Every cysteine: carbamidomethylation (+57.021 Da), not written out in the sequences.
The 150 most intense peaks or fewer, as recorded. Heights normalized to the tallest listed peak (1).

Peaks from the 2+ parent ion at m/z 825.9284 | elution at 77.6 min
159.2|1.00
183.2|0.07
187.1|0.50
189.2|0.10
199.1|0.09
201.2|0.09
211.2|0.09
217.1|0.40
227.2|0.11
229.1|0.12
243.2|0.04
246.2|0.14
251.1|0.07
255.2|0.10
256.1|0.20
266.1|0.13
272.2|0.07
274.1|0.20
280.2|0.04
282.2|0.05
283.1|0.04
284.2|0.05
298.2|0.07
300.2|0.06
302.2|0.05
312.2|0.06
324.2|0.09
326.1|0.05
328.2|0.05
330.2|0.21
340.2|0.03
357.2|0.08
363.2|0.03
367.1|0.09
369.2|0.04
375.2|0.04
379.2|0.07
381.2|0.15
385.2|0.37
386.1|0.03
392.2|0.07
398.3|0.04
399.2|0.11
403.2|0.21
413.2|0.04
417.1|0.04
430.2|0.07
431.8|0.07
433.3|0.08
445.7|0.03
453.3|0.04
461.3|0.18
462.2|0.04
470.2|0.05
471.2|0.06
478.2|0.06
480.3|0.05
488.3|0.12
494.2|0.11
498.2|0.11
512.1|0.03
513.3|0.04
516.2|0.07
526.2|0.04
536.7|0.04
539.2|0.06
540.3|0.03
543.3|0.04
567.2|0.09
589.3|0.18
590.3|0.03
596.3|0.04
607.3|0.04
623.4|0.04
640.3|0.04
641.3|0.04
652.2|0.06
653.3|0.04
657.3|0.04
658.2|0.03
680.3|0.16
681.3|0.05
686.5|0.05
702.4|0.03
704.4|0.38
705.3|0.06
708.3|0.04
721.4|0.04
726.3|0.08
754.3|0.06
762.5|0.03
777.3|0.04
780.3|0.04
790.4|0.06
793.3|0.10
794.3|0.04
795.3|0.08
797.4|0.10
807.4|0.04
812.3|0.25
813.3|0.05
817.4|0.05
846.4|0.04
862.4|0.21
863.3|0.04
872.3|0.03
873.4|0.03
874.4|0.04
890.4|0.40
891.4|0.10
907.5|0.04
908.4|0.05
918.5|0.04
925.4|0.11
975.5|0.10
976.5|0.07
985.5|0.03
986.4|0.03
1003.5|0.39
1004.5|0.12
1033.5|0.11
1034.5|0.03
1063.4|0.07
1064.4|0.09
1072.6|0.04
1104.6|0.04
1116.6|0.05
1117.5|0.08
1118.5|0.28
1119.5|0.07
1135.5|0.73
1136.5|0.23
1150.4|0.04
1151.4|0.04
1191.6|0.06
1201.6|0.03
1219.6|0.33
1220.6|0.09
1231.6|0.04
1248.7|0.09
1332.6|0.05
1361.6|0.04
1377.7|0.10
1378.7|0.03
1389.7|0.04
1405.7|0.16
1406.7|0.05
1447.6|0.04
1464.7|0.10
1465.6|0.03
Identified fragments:
y9 1135.5
b2 187.1
b4-H2O 385.2
b11 1219.6
y6 812.3
y9 M+1 1136.5
b4 403.2
b3-H2O 256.1
b3 274.1
y11-H2O^2 680.3
b12 1405.7
y2 or a3 246.2
y2-NH3 229.1
a5 488.3
b5-H2O 498.2
y7 925.4
y12 1464.7
y11 1377.7
b11 M+1 1220.6
y10 1248.7
b7 726.3
y6-NH3 795.3
b5 516.2
y7-NH3 908.4
y6 M+1 813.3
b12 M+1 1406.7
y10-NH3 1231.6
b10 1104.6
y7-H2O 907.5
a4 375.2
y5-H2O 657.3
b7-H2O 708.3
b11-H2O 1201.6
y11 M+1 1378.7
y12 M+1 1465.6
b4-H2O M+1 386.1
Suggested sequence: SVSELPILHQDWLN
Confidence: 99%
PTMs: none
Formula: C75H115N19O23
Calculated mass: 1649.8413 Da
Error: +0.6 ppm
Termini: one end was not made by the enzyme
Order taken from the database: S1-V2, P6-I7, H9-Q10, L13-N14

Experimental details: In terms of species, the sample is from Plasmodium berghei ANKA. Sample details: strain: ANKA; material: purified gametocytes; extract: co-immunoprecipitation, on-bead trypsin digest. Digestion: trypsin. Instrument = Orbitrap Fusion Lumos. Expect fragment mass errors of up to 0.5 m/z.